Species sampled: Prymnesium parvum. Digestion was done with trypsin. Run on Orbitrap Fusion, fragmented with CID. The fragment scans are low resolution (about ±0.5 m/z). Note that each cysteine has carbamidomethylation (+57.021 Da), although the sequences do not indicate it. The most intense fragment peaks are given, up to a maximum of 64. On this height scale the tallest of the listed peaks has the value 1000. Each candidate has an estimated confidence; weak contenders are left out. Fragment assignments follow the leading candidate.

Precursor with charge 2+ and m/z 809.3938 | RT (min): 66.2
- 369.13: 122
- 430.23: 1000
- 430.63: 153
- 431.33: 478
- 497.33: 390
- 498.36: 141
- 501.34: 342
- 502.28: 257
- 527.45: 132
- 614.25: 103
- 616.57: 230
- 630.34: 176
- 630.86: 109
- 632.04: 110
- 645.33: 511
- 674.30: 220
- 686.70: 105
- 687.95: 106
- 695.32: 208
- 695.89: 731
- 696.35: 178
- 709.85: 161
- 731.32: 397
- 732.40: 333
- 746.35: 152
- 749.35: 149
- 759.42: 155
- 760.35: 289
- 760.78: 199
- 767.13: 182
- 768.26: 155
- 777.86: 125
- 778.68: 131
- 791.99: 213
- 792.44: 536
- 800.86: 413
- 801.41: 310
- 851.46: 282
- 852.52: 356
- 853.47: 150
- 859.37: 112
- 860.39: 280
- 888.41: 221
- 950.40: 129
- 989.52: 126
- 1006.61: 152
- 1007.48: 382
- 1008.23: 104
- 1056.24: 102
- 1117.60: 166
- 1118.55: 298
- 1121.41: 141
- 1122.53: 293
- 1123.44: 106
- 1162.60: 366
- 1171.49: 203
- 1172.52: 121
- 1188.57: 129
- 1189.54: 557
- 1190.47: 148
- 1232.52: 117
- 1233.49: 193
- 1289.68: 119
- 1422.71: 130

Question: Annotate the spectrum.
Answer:
430.23: y4
501.34: y5 +A
630.34: y6 +E
731.32: y7 +T
859.37: y8 +Q
1006.61: y9 +F
616.57: y11 2+ +PQ
695.32: y13 2+ +TG
759.42: b7
1117.60: b10 +QTE
1188.57: b11 +A
989.52: y9-NH3
369.13: b4-H2O
1171.49: b11-NH3
800.86: prec-H2O 2+
1172.52: b11-NH3 iso1

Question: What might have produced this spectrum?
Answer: DITGPQFQTEAPTGR (firm, 99%)

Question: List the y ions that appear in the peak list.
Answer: y4, y5, y6, y7, y8, y9, y11 and y13.

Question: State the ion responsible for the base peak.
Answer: The m/z 430.23 peak is y4, meaning the last 4 residues (PTGR), charge 1+.